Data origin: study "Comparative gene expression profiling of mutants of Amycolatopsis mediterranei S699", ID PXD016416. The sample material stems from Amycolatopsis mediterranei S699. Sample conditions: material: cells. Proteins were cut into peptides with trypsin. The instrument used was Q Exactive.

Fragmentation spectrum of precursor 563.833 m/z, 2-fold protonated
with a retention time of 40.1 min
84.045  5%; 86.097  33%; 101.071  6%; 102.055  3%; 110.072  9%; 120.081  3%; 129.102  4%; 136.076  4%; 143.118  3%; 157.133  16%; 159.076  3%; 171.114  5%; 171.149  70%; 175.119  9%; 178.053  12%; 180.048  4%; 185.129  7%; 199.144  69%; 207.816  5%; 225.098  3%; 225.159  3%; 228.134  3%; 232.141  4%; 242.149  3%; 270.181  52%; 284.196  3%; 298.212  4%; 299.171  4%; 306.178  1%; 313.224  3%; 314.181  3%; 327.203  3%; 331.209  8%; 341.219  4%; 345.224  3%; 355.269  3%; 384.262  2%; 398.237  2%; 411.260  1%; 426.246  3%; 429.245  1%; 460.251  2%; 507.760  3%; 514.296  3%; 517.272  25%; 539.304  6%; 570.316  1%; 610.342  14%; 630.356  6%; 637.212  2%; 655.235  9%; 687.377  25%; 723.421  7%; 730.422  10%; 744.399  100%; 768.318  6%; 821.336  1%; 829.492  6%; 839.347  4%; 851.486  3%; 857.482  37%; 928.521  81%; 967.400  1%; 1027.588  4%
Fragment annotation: 175.119 -> y1 +R, 232.141 -> y2 +G, 331.209 -> y3 +V, 460.251 -> y4 +E, 517.272 -> y5 +G, 630.356 -> y6 +I, 687.377 -> y7 +G, 744.399 -> y8 +G, 857.482 -> y9 +L, 429.245 -> y9(2+), 928.521 -> y10 +A, 1027.588 -> y11 +V, 514.296 -> y11(2+), 199.144 -> b2 +VV, 270.181 -> b3 +A, 314.181 -> y3-17, 171.149 -> a2, 143.118 -> int. VA-28, 157.133 -> int. AL-28, 171.114 -> int. VA, 185.129 -> int. AL, 228.134 -> int. LGG, 242.149 -> int. ALG, 284.196 -> int. VAL, 299.171 -> int. ALGG, 341.219 -> int. VALG, 84.045 -> immonium E-18, 86.097 -> immonium L/I, 102.055 -> immonium E
Peptide call: VVALGGIGEVGR - confident
Matched intensity: 79%
Backbone bonds with an ion: 11 of 11
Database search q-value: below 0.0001
Source protein: Ribonuclease J (rnj, A0A9R0UBD9)
Protein positions: 3-14
Organism: Amycolatopsis mediterranei